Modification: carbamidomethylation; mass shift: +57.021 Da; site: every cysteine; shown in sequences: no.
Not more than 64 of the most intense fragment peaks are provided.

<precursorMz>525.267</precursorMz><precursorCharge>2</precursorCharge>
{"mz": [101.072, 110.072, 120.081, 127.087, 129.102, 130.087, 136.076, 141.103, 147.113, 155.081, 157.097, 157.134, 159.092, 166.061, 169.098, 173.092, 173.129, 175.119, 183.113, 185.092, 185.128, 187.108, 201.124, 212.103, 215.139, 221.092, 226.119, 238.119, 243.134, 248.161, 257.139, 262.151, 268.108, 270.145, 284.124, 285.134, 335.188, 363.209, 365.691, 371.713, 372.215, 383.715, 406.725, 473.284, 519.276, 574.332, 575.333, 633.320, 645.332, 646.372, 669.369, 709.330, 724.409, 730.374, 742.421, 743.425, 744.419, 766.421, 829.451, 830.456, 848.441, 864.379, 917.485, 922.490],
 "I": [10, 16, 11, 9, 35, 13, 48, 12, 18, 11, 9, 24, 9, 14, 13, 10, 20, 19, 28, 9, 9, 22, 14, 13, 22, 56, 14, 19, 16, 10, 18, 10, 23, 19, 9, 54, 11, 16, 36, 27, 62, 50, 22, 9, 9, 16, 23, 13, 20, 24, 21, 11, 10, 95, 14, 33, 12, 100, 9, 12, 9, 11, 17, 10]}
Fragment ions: 147.113 -> y1+ +K, 519.276 -> y5+, 633.320 -> y6+ +N, 730.374 -> y7+ +P, 365.691 -> y7++, 829.451 -> y8+ +V, 221.092 -> b2+ +YG, 129.102 -> y1-H2O+, 130.087 -> y1-NH3+, 201.124 -> y2-NH3+, 136.076 -> imm Y
Plausible peptides:
- YGVPNAETAK, 99%
Modified residues: none
Chemical formula: C46H72N12O16
Share of listed intensity explained: 25%
Cleavages seen: 5 of 9
Protein match: ESX-1 secretion system ATPase EccB1 (eccB1, P9WNR7)
Residues: 418-427
Precursor neutral mass: 1048.519 Da
Order taken from the database: Y1-G2, A6-A9

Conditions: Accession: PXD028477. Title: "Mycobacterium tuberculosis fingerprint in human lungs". Species in the dataset: Homo sapiens and Mycobacterium tuberculosis H37Rv. Sample conditions: material: exhaled breath condensate; extract: total protein, trypsin digest. Proteolysis was carried out with trypsin. Source instrument: Q Exactive HF-X.